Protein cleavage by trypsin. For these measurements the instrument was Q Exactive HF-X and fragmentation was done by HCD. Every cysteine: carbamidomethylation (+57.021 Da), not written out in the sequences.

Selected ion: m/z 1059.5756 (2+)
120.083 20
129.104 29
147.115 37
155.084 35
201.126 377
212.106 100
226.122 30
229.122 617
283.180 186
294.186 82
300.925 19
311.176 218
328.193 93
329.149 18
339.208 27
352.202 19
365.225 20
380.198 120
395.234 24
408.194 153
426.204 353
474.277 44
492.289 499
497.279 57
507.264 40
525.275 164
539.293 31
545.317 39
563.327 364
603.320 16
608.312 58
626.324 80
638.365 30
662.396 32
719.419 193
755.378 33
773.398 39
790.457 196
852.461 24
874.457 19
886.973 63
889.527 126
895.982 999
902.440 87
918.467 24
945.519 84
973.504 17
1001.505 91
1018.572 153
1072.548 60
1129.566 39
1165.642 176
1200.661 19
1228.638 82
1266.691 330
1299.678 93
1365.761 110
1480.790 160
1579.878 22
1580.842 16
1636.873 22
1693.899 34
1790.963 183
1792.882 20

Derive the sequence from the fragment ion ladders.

From precursor m/z 1059.5756 and charge 2+, the neutral mass comes to 2117.137 Da.

y ladder, starting at 19.018 for water plus a proton, read from the C-terminus:
y1 147.115: +128.097 = K
y2 294.186: +147.071 = F
y3 395.234: +101.048 = T
y4 492.289: +97.055 = P
y5 563.327: +71.038 = A
y6 662.396: +99.069 = V
y7 719.419: +57.023 = G
y8 790.457: +71.038 = A
y9 889.527: +99.070 = V
y10 1018.572: +129.045 = E
y11 1165.642: +147.070 = F
y12 1266.691: +101.049 = T
y13 1365.761: +99.070 = V
y14 1480.790: +115.029 = D
y? 1636.873: +156.083 = a gap that may be R, or G + V (this step gives no order)
y? 1693.899: +57.026 = G
y? 1790.963: +97.064 = P
Subtracting the last y ion from MH+: 327.18 = a gap, left open

b series read N-terminus first; origin at a proton (1.007):
b2 229.122: +228.115 = a gap that may be D + L/I, or E + V (this step gives no order)
b3 328.193: +99.071 = V
b? 539.293: +211.100 = a gap that may be N + P (this step gives no order)
b? 638.365: +99.072 = V
b? 852.461: +214.096 = a gap that may be D + V (this step gives no order)

Joining the ladders at b 539.293 and y 1636.873: 57.01 = G

The steps fix {228.115}VPGGVDVTFEVAGVAPTFK, where a mass stands for residues that they leave open.

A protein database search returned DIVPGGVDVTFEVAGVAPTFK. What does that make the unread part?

228.115 = DI (calculated 228.111)
Whole peptide: calculated 2117.104 Da, measured 2117.137.

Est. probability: 0.99
Interpreted peaks:
| m/z | ion |
|---|---|
| 147.115 | y1 |
| 294.186 | y2 |
| 395.234 | y3 |
| 492.289 | y4 |
| 563.327 | y5 |
| 662.396 | y6 |
| 719.419 | y7 |
| 790.457 | y8 |
| 889.527 | y9 |
| 1018.572 | y10 |
| 1165.642 | y11 |
| 1266.691 | y12 |
| 1365.761 | y13 |
| 1480.790 | y14 |
| 1636.873 | y16 |
| 1693.899 | y17 |
| 1790.963 | y18 |
| 895.982 | y18²⁺ |
| 945.519 | y19²⁺ |
| 229.122 | b2 |
| 328.193 | b3 |
| 539.293 | b6 |
| 638.365 | b7 |
| 852.461 | b9 |
| 129.104 | y1-H2O |
| 474.277 | y4-H2O |
| 545.317 | y5-H2O |
| 886.973 | y18-H2O²⁺ |
| 201.126 | a2 |
| 155.084 | PG internal |
| 212.106 | PGG internal |
| 311.176 | VPGG internal |
| 329.149 | GGVD internal |
| 426.204 | PGGVD internal |
| 525.275 | PGGVDV internal |
| 120.083 | imm F |